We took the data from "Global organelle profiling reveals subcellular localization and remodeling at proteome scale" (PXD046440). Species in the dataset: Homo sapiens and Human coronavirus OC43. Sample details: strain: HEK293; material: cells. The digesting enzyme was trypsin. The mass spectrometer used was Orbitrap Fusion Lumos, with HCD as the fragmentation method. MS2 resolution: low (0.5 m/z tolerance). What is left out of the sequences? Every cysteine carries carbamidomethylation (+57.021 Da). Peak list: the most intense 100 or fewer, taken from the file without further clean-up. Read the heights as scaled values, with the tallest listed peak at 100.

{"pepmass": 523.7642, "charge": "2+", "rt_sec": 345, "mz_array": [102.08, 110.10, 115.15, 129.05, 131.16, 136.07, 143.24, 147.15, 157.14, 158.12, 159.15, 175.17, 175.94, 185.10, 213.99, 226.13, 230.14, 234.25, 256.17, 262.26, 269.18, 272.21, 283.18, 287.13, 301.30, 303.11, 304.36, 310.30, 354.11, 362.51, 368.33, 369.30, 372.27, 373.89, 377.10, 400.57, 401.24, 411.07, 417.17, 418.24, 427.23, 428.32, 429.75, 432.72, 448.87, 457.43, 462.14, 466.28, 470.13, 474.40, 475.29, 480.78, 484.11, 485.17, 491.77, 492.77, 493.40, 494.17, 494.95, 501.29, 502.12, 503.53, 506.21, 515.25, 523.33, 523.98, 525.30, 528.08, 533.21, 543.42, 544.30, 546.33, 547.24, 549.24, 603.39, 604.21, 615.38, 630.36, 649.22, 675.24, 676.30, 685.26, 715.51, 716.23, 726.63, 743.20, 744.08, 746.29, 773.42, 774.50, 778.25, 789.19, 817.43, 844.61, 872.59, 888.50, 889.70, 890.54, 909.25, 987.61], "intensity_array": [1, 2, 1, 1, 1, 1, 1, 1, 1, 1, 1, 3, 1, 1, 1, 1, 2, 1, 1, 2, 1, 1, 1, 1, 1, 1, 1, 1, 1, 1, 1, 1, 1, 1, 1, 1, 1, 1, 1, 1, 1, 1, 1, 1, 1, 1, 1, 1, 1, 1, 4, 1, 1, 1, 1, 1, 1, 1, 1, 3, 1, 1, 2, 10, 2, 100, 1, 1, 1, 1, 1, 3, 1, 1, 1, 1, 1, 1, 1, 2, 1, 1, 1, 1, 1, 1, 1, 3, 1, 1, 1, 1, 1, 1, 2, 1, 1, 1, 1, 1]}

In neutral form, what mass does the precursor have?
Mass (neutral) 1045.514 Da, computed as (m/z − 1.00728) × 2.

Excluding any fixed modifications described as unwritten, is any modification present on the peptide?
No, none.

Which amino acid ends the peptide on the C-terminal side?
R, arginine.

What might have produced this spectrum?
1) RTQDELER: 95%

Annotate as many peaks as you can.
157.14  y1-H2O
175.17  y1
230.14  a2
304.36  y2
368.33  b3-H2O
369.30  b3-NH3
417.17  y3
501.29  b4
502.12  b4 iso1
515.25  parent-H2O²⁺
546.33  y4
547.24  y4 iso1
630.36  b5
872.59  b7
890.54  y7

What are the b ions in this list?
b4, b5 and b7.

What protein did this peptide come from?
Protein WWC2 (WWC2, Q6AWC2, Homo sapiens), residues 366 to 373; it is shared, with other genes numbering 1.

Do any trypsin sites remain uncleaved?
1, on the C-terminal side of R1.